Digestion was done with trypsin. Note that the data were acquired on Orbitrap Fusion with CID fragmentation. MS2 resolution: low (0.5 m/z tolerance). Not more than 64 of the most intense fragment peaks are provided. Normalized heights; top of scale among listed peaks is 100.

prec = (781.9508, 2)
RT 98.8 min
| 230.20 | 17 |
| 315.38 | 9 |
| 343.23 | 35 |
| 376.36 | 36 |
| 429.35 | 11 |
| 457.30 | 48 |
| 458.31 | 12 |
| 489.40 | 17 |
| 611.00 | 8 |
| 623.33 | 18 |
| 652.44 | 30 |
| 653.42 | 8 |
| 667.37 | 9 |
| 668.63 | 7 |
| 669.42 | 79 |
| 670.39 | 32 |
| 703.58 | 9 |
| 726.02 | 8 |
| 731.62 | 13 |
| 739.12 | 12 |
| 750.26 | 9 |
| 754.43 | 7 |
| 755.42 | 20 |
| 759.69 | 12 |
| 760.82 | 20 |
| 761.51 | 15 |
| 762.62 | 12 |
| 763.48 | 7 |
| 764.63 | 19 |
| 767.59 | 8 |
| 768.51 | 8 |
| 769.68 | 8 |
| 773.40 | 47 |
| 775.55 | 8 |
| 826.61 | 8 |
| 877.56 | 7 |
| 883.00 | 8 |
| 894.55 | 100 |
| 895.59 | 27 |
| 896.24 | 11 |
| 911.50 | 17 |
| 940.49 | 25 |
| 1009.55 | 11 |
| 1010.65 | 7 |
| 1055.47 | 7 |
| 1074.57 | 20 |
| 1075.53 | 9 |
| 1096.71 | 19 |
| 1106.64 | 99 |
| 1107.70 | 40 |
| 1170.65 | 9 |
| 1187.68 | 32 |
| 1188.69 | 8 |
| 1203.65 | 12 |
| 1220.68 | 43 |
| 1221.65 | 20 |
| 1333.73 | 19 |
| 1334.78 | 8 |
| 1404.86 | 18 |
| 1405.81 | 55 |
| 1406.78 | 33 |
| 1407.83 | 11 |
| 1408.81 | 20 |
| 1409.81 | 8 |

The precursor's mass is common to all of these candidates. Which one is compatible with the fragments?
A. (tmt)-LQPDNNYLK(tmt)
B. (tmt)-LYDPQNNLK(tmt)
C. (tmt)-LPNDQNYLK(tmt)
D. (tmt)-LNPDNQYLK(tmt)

Which one? D, (tmt)-LNPDNQYLK(tmt).

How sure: confident, 99%
Fragment assignments: 315.38: a1 | 343.23: b1 | 376.36: y1 | 429.35: a2 | 457.30: b2 | 458.31: b2 13C | 489.40: y2 | 611.00: y8 2+ | 652.44: y3 | 653.42: y3 13C | 669.42: b4 | 670.39: b4 13C | 755.42: a5 | 773.40: precursor-H2O 2+ | 877.56: y5-NH3 | 894.55: y5 | 895.59: y5 13C | 911.50: b6 | 1009.55: y6 | 1010.65: y6 13C | 1074.57: b7 | 1075.53: b7 13C | 1106.64: y7 | 1107.70: y7 13C | 1170.65: b8-NH3 | 1187.68: b8 | 1188.69: b8 13C | 1203.65: y8-NH3 | 1220.68: y8 | 1221.65: y8 13C